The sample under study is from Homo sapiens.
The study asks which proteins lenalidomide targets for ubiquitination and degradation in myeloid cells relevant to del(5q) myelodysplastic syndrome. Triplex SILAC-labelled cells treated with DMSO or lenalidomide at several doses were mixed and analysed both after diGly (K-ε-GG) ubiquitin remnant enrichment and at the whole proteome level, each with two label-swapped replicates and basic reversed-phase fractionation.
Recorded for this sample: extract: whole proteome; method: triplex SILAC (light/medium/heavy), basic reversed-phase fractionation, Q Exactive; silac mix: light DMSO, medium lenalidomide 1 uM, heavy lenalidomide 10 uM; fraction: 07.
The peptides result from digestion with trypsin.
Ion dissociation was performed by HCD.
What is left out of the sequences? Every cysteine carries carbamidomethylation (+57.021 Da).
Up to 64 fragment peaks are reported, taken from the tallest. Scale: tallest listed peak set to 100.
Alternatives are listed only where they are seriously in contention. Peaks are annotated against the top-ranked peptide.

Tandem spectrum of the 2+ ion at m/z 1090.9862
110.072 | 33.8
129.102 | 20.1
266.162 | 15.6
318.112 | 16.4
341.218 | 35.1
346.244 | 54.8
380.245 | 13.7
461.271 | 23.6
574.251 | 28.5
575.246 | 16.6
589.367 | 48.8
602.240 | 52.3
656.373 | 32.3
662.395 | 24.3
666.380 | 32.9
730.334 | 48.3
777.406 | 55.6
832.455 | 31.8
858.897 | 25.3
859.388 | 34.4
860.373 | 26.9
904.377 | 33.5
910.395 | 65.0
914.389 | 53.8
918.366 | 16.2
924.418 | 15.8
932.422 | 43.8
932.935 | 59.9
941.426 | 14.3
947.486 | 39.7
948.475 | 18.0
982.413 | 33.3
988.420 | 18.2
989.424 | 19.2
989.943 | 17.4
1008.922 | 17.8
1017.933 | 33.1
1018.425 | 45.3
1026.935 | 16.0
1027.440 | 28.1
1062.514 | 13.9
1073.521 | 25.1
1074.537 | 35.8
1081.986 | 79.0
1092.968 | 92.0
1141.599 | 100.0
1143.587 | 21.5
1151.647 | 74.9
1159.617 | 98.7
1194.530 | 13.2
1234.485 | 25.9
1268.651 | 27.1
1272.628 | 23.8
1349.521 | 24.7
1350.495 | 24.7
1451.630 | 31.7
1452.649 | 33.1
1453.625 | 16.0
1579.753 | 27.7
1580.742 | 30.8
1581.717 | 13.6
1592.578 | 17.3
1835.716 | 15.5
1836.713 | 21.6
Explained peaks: 346.24 y3 +KAK | 461.27 y4 +D | 589.37 y5 +K | 832.46 y7 +QD | 947.49 y8 +D | 1062.51 y9 +D | 1451.63 y12 +EEM | 858.90 y14++ +HK | 932.42 y15++ +F | 989.94 y16++ +D | 318.11 b3 +MAD | 602.24 b5 +FH | 730.33 b6 +K | 859.39 b7 +E | 988.42 b8 +E | 1234.49 b10 +MD | 1349.52 b11 +D | 1592.58 b13 +QD | 1835.72 b15 +KD | 918.37 b15++ | 982.41 b16++ +K | 1017.93 b17++ +A | 129.10 y1-H2O | 1008.92 b17-H2O++ | 1081.99 p-H2O++ | 110.07 Imm-H | 989.42 b8 isotope | 1836.71 b15 isotope
Proposed peptide: MADFHKEEMDDQDKDKAK
Assignment confidence: 0.99
Mods: none | Formula: C90H141N25O34S2 | Mass error: +2.9 ppm | Precursor neutral mass: 2179.958 Da | Order taken from the database: M1-A2, Q12-D13